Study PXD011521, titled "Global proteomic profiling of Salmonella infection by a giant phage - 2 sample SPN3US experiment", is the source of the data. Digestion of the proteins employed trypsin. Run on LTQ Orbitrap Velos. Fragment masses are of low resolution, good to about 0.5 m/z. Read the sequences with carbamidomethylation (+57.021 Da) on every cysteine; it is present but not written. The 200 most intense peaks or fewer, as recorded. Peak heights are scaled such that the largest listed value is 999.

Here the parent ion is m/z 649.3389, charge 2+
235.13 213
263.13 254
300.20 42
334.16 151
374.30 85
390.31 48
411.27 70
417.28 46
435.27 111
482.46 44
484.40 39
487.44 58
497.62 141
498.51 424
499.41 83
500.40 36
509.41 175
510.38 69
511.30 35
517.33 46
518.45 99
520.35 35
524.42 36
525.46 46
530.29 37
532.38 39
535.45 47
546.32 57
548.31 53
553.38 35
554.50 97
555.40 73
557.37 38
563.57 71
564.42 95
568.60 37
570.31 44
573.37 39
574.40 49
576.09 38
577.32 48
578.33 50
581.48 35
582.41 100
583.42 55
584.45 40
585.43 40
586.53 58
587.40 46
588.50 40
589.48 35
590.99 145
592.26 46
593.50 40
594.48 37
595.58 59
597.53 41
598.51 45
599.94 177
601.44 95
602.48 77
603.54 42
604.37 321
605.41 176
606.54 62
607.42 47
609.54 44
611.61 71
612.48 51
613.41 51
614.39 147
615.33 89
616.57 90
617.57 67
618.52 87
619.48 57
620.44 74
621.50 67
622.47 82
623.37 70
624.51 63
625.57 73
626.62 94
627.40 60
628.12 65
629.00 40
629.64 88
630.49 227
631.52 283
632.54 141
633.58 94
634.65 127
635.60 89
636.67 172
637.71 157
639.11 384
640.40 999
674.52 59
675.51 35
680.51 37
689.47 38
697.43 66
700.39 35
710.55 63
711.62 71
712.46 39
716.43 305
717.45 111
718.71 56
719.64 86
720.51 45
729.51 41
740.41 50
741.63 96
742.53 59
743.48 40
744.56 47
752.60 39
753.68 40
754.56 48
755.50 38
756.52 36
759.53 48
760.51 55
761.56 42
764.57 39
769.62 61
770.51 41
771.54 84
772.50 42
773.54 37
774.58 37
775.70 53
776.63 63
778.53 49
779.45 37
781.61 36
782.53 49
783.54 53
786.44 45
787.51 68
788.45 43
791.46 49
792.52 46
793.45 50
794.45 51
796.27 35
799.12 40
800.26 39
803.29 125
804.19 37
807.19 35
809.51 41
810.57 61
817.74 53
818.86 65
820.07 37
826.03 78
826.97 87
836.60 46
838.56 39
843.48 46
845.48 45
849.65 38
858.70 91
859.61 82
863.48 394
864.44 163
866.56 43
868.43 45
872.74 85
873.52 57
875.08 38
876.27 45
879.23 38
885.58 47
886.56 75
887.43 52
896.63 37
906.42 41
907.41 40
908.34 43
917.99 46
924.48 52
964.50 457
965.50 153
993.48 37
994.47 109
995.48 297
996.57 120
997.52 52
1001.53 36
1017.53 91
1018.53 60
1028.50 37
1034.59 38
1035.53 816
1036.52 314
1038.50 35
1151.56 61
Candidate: VYATFDNIGGLK
Confidence: 0.99
Elemental formula: C60H92N14O18
Precursor mass error: -6.3 ppm
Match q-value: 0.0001
Neutral mass: 1296.663 Da
Annotation:
  235.13 a2
  263.13 b2
  334.16 b3
  374.30 y4
  435.27 b4
  518.45 y10(2+)
  582.41 b5
  599.94 y11(2+)
  601.44 y6
  640.40 parent-H2O(2+)
  716.43 y7
  717.45 y7 iso1
  845.48 y8-H2O
  863.48 y8
  864.44 y8 iso1
  906.42 b8-H2O
  924.48 b8
  964.50 y9
  965.50 y9 iso1
  1017.53 y10-H2O
  1035.53 y10
  1036.52 y10 iso1
  1038.50 b10
  1151.56 b11